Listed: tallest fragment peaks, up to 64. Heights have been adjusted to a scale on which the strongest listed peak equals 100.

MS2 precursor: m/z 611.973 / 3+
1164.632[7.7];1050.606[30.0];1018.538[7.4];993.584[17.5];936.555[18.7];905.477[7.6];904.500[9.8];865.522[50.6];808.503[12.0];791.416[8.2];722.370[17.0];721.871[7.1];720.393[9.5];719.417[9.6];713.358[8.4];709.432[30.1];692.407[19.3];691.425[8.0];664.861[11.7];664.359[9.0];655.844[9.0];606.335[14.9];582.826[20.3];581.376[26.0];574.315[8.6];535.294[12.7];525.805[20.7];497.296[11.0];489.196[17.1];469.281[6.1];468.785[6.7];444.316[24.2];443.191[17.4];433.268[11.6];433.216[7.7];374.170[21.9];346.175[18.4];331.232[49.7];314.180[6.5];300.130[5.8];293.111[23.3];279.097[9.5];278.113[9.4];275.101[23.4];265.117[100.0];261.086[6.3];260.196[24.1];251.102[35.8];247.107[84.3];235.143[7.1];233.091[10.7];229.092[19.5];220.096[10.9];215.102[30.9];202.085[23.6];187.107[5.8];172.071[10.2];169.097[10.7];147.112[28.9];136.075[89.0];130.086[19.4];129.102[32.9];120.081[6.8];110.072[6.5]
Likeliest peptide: EYVDYNGGAGVQHIALK
Match probability: 99%
Competing matches: none close
Formula: C82H124N22O26 | Theoretical neutral mass: 1832.9057 Da | Intensity explained: 74% | Protein's organism: Homo sapiens | Residues whose order the peaks leave open: E1-Y2
Peaks accounted for:
265.117 a2
136.075 Y immonium
865.522 y8
331.232 y3
251.102 internal DY-CO
129.102 y1-H2O
215.102 internal VD
709.432 y6
1050.606 y11
147.112 y1
581.376 y5
444.316 y4
260.196 y2
275.101 b2-H2O
293.111 b2
374.170 b3-H2O
525.805 y11++
582.826 y12++
229.092 internal NGG
130.086 y1-NH3
692.407 y6-NH3
936.555 y9
993.584 y10
489.196 b4-H2O
808.503 y7
664.861 y13++ isotope
433.268 y8++
497.296 y10++
172.071 internal NG
279.097 internal DY
278.113 internal YN
664.359 y13++
655.844 y13-NH3++
574.315 y12-NH3++
713.358 y14-NH3++
1164.632 y12
721.871 y14++
468.785 y9++
110.072 H immonium
300.130 internal NGGA
187.107 internal VD-CO

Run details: This one is from Homo sapiens. MS2 fragmentation method: HCD.